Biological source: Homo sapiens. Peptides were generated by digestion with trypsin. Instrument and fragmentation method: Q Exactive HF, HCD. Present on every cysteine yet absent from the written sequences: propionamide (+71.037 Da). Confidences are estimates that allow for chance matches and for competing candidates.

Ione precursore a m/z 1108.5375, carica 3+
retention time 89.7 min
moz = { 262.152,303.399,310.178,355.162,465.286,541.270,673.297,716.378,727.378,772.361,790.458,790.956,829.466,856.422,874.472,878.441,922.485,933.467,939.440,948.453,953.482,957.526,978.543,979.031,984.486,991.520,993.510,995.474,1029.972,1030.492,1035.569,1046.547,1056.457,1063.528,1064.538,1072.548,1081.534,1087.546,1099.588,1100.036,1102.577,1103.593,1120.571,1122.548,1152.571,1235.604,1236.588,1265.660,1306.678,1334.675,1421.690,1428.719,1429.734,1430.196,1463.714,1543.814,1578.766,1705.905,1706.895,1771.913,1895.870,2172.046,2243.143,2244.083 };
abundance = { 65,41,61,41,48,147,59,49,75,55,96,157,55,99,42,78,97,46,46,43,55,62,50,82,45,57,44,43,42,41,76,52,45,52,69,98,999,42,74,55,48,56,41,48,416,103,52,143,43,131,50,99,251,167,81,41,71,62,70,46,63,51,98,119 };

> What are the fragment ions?
y2 +YK 310.18; y6 727.38; y7 +E 856.42; y8 +Q 984.49; y9 +P 1081.53; y9 2+ 541.27; y10 +A 1152.57; y11 +L 1265.66; y12 +Y 1428.72; y17 2+ 995.47; b6 716.38; b7 +L 829.47; b8 +Q 957.53; b9 +D 1072.55; b10 +Y 1235.60; b11 +V 1334.68; b12 +E 1463.71; b13 +D 1578.77; b16 +TSE 1895.87; b16 2+ 948.45; b17 2+ +Y 1029.97; b18 +L 2172.05; y9-H2O 1063.53; b16-H2O 2+ 939.44; a11 1306.68; internal PQE 355.16; internal PQEGNF 673.30; y9-H2O iso1 1064.54

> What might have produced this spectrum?
GRLPYELQDYVEDTSEYLAPQEGNFVYK
ID confidence: secure, 99%

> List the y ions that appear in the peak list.
y2, y6, y7, y8, y9, y10, y11, y12 and y17.

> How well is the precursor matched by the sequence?
We calculate m/z 1108.5296, so the error is +7.1 ppm.

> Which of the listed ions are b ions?
b6, b7, b8, b9, b10, b11, b12, b13, b16, b17 and b18.

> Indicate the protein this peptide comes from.
Little elongation complex subunit 2 (ICE2, Q659A1), residues 706 to 733.